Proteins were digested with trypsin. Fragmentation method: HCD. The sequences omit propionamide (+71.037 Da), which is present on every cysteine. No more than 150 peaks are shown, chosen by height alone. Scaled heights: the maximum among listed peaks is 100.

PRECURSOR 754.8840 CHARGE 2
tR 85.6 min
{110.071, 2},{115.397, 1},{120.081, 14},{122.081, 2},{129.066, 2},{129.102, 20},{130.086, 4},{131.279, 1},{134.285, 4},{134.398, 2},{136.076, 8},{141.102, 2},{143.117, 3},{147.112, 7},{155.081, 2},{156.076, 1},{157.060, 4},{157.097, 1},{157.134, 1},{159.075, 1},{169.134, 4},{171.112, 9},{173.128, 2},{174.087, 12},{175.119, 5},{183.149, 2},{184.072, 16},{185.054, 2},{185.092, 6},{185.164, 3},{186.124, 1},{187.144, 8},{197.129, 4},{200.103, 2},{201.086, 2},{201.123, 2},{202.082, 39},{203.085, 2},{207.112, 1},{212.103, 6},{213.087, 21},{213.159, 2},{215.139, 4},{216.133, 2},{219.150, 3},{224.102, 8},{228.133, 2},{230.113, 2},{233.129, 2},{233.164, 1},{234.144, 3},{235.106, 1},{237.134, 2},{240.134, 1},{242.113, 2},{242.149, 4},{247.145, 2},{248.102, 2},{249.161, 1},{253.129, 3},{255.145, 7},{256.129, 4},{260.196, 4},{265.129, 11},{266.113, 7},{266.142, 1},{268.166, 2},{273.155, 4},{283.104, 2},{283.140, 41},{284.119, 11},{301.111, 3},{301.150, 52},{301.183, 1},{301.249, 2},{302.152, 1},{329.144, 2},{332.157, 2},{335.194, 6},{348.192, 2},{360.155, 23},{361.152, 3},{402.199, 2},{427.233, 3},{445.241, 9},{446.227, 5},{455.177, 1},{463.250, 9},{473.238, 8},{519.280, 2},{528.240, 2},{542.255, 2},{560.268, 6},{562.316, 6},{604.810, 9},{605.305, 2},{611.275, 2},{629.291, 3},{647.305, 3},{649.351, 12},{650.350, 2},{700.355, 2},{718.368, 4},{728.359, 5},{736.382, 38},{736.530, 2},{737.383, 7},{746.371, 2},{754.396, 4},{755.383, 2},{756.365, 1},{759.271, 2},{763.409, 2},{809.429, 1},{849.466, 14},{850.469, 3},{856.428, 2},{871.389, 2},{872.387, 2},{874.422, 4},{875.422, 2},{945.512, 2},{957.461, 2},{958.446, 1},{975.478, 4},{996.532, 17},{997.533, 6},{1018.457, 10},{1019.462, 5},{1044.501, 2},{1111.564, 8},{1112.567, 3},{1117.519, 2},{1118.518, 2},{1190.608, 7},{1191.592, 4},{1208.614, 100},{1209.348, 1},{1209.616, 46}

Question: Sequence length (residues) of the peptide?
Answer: It has 14 residues.

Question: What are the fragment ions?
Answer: 120.081 -> imm(F), 129.102 -> y1-18, 130.086 -> y1-17, 147.112 -> y1, 169.134 -> VP-28 internal, 173.128 -> IS-28 internal, 174.087 -> a2, 184.072 -> b2-18, 185.054 -> b2-17, 185.092 -> PD-28 internal, 197.129 -> VP internal, 201.123 -> IS internal, 202.082 -> b2, 203.085 -> b2 isotope, 212.103 -> QT-18 internal, 213.087 -> PD internal, 216.133 -> y2-18, 228.133 -> VQ internal, 230.113 -> QT internal, 234.144 -> y2, 273.155 -> a3, 283.140 -> b3-18, 301.150 -> b3, 302.152 -> b3 isotope, 335.194 -> y3, 348.192 -> FIS internal, 360.155 -> PDF internal, 402.199 -> SSVQ internal, 445.241 -> y4-18, 446.227 -> y4-17, 463.250 -> y4, 473.238 -> PDFI internal, 560.268 -> PDFIS internal, 562.316 -> y5, 604.810 -> y11(2+), 647.305 -> PDFISS internal, 649.351 -> y6, 650.350 -> y6 isotope, 718.368 -> y7-18, 736.382 -> y7, 737.383 -> y7 isotope, 746.371 -> precursor-17(2+), 849.466 -> y8, 850.469 -> y8 isotope, 996.532 -> y9, 997.533 -> y9 isotope, 1111.564 -> y10, 1112.567 -> y10 isotope, 1190.608 -> y11-18, 1191.592 -> y11-17, 1208.614 -> y11, 1209.616 -> y11 isotope

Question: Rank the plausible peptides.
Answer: NSVPDFISSVQTSK, probability 99%

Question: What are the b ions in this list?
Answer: b2 and b3.